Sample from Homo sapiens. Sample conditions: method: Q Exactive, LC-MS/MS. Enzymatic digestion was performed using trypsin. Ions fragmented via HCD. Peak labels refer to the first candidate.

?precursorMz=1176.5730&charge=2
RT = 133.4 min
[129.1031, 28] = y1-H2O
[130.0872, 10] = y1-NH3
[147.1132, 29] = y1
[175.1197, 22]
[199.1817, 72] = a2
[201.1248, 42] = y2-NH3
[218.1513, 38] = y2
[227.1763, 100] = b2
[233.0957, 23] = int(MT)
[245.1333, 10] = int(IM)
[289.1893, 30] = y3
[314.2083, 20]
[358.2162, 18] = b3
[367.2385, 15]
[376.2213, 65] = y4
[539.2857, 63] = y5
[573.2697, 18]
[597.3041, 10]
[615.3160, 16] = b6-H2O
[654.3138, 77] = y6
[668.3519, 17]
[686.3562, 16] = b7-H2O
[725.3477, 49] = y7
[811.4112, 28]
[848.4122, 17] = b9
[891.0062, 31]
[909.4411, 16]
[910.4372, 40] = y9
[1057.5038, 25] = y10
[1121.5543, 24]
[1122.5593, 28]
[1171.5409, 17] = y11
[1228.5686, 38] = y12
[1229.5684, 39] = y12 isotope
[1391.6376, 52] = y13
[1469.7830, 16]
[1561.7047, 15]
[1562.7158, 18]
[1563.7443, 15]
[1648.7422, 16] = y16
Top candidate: IIMTSSASGIYGNFGQAN(deam)YSAAK (99%)
Molecular formula: C103H158N26O35S | Monoisotopic mass: 2351.1104 Da | Error: +9.0 ppm | Matched intensity: 76% | Bond coverage: 16 of 22 | Protein: Peroxisomal multifunctional enzyme type 2 (HSD17B4, P51659) | Location: 146-168 | Precursor neutral mass: 2351.131 Da | Order not shown by the fragments: T4-A7, S8-G9, G15-Q16